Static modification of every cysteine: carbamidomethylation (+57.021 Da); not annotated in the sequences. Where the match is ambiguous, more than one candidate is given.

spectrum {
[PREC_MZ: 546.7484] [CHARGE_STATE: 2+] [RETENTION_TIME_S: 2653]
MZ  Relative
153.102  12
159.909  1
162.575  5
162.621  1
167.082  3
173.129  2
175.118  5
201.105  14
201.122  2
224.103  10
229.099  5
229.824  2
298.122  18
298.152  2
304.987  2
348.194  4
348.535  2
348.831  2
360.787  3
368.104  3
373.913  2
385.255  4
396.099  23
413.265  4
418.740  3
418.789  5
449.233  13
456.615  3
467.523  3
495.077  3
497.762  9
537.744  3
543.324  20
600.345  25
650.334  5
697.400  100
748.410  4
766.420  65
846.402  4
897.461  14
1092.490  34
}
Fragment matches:
- 175.118: y1
- 385.255: y3
- 543.324: y5
- 600.345: y6
- 697.400: y7
- 229.099: b2
- 396.099: b3
- 766.420: y8-H3PO4
- 897.461: y9-H3PO4
- 449.233: y9-H3PO4++
- 298.122: b3-H3PO4
- 201.105: a2
- 368.104: a3
- 497.762: prec-H3PO4++
- 537.744: prec-H2O++
- 1092.490: prec
Best candidate: PMS(+79.97)PGGTPLR [99%]
PTMs: phosphorylation on S3
Mass error: -1.1 ppm
Cleavages seen: 6 of 9
Observed mass: 1091.482 Da

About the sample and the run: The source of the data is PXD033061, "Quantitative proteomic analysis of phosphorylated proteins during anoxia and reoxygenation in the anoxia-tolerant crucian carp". The specimen is from Carassius carassius. Conditions of this sample: material: brain; extract: phosphopeptides (TiO2 enrichment). Digestion enzyme: trypsin. Analysis was carried out on Q Exactive.